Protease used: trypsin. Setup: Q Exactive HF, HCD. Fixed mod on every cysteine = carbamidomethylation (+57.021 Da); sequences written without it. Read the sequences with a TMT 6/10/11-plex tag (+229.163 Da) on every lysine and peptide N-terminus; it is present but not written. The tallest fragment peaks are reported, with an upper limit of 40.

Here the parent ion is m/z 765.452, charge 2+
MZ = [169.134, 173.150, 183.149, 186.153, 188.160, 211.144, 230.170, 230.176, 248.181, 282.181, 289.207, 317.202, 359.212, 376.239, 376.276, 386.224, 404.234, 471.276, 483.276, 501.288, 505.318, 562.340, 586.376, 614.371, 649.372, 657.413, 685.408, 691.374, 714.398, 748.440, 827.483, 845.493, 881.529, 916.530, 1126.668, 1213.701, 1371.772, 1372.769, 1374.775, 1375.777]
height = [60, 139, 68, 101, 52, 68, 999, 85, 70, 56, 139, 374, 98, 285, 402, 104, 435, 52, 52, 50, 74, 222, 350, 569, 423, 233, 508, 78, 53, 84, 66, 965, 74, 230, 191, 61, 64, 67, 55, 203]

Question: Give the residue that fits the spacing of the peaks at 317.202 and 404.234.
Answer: The gap amounts to 87.032; the matching residue is serine (S) at residue mass 87.032.

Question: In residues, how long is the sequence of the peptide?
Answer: 11 residues.

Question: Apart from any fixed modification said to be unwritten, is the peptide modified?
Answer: No modification to report.

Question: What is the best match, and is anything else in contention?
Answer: SSPLAPVSGEK (prob. 0.99)

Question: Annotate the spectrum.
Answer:
183.149 → PL-CO internal
211.144 → PL internal
230.170 → whole tag
282.181 → PLA internal
289.207 → a1
317.202 → b1
376.239 → a2
376.276 → y1
386.224 → b2-H2O
404.234 → b2
483.276 → b3-H2O
501.288 → b3
505.318 → y2
562.340 → y3
586.376 → a4
614.371 → b4
649.372 → y4
657.413 → a5
685.408 → b5
748.440 → y5
827.483 → y6-H2O
845.493 → y6
881.529 → b7
916.530 → y7
1126.668 → y9
1213.701 → y10

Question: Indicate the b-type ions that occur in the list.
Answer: b1, b2, b3, b4, b5 and b7.

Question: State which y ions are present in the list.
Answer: y1, y2, y3, y4, y5, y6, y7, y9 and y10.

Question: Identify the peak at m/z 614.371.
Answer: m/z 614.371 is b4: the first 4 residues (SSPL), charge 1+.

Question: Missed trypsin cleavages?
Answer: No.